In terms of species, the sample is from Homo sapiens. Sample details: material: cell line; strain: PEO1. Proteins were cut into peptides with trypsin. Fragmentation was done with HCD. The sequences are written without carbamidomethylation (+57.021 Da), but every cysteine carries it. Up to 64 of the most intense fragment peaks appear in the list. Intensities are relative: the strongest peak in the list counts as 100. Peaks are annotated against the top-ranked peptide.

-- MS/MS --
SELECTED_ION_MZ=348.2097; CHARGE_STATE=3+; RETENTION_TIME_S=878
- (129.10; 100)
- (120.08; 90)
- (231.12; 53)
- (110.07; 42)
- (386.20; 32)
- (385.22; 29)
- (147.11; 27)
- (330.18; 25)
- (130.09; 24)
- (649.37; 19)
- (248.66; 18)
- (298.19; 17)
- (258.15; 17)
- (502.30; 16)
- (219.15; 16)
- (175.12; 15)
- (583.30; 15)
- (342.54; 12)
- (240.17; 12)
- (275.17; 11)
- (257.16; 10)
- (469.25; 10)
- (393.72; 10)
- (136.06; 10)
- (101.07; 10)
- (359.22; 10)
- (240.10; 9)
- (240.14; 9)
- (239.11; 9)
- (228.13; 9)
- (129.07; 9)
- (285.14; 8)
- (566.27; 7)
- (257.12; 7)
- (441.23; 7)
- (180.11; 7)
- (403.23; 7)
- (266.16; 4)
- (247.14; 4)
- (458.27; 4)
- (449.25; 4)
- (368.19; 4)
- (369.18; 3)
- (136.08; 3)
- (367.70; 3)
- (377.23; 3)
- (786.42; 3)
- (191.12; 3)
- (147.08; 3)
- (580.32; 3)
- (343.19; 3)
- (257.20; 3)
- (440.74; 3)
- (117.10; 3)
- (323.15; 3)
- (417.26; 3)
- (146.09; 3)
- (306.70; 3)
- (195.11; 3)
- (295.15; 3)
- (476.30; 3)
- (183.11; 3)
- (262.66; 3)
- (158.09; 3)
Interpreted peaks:
y1 +K	147.11
y2 +Q	275.17
y3 +Q	403.23
y4 +V	502.30
y5 +F	649.37
y6 +H	786.42
y6²⁺	393.72
b2 +KK	257.20
b2²⁺	129.10
y1-NH3	130.09
y2-NH3	258.15
y3-H2O	385.22
y3-NH3	386.20
y7-NH3²⁺	449.25
b2-NH3	240.17
b3-NH3	377.23
b4-NH3²⁺	262.66
prec-NH3³⁺	342.54
internal-FV-CO	219.15
internal-VQ	228.13
internal-FV	247.14
internal-QQ	257.12
internal-KH	266.16
internal-HF	285.14
Q immonium	101.07
H immonium	110.07
F immonium	120.08
Assignment: KKHFVQQK (99%)
Modifications: none
Elemental formula: C48H79N15O11
Share of listed intensity explained: 63%
Cleavages seen: 6 of 7
From protein: Phosphatidylinositol 5-phosphate 4-kinase type-2 gamma (PIP4K2C, Q8TBX8)
Organism: Homo sapiens
Stretches of unproven order: none